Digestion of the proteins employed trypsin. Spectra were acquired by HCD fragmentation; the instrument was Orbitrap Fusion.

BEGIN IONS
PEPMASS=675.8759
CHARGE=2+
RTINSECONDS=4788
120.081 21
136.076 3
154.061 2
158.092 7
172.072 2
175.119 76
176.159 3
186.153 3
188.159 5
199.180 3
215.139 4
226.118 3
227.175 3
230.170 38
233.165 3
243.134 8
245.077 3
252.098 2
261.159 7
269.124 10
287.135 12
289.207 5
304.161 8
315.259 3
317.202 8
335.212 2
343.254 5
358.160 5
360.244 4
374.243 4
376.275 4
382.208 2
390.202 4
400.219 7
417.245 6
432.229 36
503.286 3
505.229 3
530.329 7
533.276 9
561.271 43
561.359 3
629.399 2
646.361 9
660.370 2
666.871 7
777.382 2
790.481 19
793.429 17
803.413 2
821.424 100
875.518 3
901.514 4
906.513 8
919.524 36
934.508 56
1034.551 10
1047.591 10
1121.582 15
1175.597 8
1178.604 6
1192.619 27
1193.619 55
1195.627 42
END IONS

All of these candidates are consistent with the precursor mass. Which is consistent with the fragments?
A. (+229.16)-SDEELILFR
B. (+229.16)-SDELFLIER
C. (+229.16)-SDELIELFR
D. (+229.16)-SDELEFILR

(+229.16)-SDELFLIER, choice B. Matched b and y ions by option: 8 for A, 13 for B, 7 for C and 8 for D.

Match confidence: almost certain, 99%
Explained peaks:
120.08 → immonium F
158.09 → y1-NH3
175.12 → y1
199.18 → LI-CO internal
215.14 → EL-CO internal
227.18 → LI internal
230.17 → intact tag
233.17 → LF-CO internal
243.13 → EL internal
245.08 → DE internal
261.16 → LF internal
287.14 → y2-NH3
289.21 → a1
304.16 → y2
317.20 → b1
358.16 → DEL internal
374.24 → LFL internal
390.20 → ELF internal
400.22 → y3-NH3
417.25 → y3
432.23 → b2
503.29 → ELFL internal
505.23 → DELF internal
530.33 → y4
533.28 → a3
561.27 → b3
660.37 → y5-NH3
666.87 → precursor-H2O^2
790.48 → y6
793.43 → a5
803.41 → b5-H2O
821.42 → b5
901.51 → y7-H2O
906.51 → a6
919.52 → y7
934.51 → b6
1034.55 → y8
1047.59 → b7